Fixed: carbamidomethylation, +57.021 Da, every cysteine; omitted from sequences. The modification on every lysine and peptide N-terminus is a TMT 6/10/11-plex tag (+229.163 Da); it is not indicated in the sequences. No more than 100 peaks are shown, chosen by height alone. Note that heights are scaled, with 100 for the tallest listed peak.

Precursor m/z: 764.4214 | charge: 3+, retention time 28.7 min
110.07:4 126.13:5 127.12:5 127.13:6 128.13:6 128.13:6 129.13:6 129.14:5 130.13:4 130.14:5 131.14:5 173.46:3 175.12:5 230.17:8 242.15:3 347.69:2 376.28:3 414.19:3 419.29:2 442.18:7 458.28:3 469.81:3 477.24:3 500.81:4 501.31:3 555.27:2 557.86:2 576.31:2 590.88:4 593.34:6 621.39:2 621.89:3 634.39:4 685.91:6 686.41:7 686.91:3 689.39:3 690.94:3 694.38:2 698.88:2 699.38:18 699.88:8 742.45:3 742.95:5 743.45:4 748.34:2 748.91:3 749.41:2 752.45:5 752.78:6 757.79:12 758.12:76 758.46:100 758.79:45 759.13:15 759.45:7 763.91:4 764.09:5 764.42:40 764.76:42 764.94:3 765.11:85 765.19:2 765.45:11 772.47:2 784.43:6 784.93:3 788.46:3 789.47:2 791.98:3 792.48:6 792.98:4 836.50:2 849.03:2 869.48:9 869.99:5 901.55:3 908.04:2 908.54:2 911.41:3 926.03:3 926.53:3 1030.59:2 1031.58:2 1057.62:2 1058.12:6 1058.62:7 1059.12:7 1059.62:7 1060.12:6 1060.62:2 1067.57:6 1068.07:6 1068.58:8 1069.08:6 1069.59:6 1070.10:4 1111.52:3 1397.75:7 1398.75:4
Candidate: HKLTLESLYQAVCDR
Confidence: high
Molecular formula: C95[13C]8H169N25[15N]2O29S; Precursor mass error: -3.7 ppm; Intensity explained: 22%; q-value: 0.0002; Protein match: Ubiquitin carboxyl-terminal hydrolase 4 (USP4, Q13107); Position in protein: 612-626; Precursor neutral mass: 2290.242 Da; Order not fixed by the main ion series: H1-L3, L5-E6, A11-D14
Identified fragments:
ion	m/z
immonium H	110.07
reporter	126.13
reporter	127.12
reporter	127.13
reporter	128.13
reporter	128.13
reporter	129.13
reporter	129.14
reporter	130.13
reporter	130.14
reporter	131.14
y1	175.12
whole tag	230.17
b3++	419.29
b4++	469.81
b6++	590.88
b7++	634.39
b8++	690.94
y6	748.34
precursor+++	764.42
precursor+++ isotope	764.76
b9++	772.47
b10++	836.50
y7	911.41
y9	1111.52

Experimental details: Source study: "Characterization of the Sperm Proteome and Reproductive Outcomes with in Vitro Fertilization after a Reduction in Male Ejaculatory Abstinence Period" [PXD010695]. Species of origin: Homo sapiens. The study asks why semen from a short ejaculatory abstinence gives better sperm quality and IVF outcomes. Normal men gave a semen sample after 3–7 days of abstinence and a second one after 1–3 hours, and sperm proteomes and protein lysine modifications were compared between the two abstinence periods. Conditions of this sample: material: sperm from semen; clinical group: normal. Enzyme: trypsin. Note that the data were acquired on Orbitrap Fusion with HCD fragmentation.